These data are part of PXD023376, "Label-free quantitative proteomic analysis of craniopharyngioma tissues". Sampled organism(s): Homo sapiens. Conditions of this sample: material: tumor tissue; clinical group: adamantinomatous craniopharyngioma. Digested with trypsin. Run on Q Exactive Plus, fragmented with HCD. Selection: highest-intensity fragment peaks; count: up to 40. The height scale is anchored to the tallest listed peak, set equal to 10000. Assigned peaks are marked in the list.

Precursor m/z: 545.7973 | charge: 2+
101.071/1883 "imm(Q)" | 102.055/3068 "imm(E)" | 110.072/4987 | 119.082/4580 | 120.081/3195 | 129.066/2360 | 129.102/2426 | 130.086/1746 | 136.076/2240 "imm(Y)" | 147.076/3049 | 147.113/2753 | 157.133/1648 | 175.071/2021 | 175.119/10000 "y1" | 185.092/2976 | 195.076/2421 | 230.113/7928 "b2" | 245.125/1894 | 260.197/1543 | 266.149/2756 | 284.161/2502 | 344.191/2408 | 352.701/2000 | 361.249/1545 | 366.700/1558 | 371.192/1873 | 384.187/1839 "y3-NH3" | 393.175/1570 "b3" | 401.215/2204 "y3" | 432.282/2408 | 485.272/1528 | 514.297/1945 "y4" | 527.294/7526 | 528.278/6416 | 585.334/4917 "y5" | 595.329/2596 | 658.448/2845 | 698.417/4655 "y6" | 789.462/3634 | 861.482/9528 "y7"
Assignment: TQYLALPER
Match confidence: 99%
Mods: none
Chemical formula: C49H79N13O15
Monoisotopic mass: 1089.5819 Da
Mass error: -1.7 ppm
Backbone bonds with an ion: 6 of 8
Residues the ladder does not order: T1-Q2, P7-E8